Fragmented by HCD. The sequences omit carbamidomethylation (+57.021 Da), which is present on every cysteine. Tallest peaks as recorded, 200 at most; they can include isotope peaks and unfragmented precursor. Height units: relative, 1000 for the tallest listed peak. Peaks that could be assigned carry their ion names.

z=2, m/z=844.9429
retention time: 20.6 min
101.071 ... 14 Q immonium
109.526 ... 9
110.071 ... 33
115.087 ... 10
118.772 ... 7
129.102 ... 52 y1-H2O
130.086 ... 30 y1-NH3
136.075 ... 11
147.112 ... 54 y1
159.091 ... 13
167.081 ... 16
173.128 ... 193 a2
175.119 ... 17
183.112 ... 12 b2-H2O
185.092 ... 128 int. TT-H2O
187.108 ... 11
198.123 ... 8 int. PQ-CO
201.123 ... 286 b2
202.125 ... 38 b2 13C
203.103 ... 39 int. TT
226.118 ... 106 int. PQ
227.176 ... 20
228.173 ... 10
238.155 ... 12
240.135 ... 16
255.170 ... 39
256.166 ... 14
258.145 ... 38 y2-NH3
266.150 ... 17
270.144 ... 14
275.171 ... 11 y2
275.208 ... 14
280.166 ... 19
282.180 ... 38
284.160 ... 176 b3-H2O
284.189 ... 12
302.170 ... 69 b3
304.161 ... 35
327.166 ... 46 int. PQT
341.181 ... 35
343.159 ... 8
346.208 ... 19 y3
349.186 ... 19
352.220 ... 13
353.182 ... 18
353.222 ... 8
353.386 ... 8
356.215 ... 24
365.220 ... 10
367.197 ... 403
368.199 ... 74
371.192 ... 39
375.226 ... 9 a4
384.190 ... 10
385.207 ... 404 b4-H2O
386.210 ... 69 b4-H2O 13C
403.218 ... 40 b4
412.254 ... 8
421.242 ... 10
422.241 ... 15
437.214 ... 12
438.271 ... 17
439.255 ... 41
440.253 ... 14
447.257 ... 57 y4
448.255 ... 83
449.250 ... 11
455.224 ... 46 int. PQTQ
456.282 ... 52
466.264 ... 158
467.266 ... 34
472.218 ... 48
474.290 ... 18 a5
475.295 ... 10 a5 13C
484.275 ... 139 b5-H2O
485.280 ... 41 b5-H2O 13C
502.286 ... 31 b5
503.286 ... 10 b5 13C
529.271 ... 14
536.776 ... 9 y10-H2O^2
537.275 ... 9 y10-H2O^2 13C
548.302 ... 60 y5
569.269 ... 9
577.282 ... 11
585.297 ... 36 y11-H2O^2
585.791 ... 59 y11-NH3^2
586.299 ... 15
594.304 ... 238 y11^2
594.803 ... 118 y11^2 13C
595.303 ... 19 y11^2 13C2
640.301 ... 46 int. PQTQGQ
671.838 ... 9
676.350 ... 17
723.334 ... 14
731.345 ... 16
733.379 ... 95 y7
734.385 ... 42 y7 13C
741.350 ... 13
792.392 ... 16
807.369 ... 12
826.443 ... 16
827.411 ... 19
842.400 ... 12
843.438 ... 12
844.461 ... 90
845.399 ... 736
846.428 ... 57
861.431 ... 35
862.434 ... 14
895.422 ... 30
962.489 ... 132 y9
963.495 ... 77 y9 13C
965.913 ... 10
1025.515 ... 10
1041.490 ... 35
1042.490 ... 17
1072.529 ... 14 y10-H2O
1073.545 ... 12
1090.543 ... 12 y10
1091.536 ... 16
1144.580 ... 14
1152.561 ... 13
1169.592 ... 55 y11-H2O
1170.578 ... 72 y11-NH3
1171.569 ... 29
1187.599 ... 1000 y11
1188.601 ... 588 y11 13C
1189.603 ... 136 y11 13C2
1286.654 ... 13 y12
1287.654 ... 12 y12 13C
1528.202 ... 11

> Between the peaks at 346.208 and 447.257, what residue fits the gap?
Spacing 101.049 -> threonine (T), residue mass 101.048.

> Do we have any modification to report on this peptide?
No, nothing to report.

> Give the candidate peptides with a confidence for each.
SLTTVPQTQGQTTAQK, near certain, 99%

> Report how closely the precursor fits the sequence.
Against the calculated m/z of 844.9443, the error is -1.7 ppm.

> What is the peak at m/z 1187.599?
You are looking at y11 at m/z 1187.599, which corresponds to the last 11 residues (PQTQGQTTAQK), charge 1+.